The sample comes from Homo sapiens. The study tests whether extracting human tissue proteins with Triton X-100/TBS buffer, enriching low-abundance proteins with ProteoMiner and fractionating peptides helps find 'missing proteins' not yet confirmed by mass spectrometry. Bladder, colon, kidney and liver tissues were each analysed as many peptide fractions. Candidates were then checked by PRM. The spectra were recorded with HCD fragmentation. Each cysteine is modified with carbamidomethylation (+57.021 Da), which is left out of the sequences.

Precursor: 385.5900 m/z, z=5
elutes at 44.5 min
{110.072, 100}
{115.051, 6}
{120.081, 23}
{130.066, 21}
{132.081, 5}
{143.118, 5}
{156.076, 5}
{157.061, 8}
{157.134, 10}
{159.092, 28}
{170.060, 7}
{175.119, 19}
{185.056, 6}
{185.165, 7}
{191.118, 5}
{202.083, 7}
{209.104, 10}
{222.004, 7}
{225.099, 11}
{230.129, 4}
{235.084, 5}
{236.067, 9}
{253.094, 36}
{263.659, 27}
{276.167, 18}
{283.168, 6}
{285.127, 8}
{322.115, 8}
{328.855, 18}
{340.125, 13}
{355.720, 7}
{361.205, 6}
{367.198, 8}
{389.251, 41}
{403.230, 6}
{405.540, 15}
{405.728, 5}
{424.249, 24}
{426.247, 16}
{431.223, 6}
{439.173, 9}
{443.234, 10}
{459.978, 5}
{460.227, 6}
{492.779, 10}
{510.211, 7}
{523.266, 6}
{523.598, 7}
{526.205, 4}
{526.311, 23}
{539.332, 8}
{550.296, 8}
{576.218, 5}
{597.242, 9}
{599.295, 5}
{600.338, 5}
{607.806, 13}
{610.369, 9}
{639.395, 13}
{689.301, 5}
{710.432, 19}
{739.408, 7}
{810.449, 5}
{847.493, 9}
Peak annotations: y1 (175.119) | y2 (276.167) | y3 (389.251) | y4 (526.311) | y4(2+) (263.659) | y5 (639.395) | y6 (710.432) | y6(2+) (355.720) | y7 (847.493) | y7(2+) (424.249) | y7(3+) (283.168) | y8(2+) (492.779) | y8(3+) (328.855) | y9(2+) (550.296) | y9(3+) (367.198) | y10(2+) (607.806) | y10(3+) (405.540) | y11(3+) (443.234) | b3 (340.125) | b4 (526.205) | b5 (597.242) | y10-NH3(2+) (599.295) | b2-H2O (185.056) | b3-H2O (322.115) | internal-HA (209.104) | internal-DH-CO (225.099) | internal-DH (253.094) | internal-DHW (439.173) | internal-DHWA (510.211) | imm. H (110.072) | imm. W (159.092)
Sequences that fit: {"SDHWALDDHHALHLTR": 0.99}
Modifications: none | Theoretical neutral mass: 1922.9136 Da | Mass error: +0.0 ppm | Share of listed intensity explained: 69% | Bonds covered: 13 of 15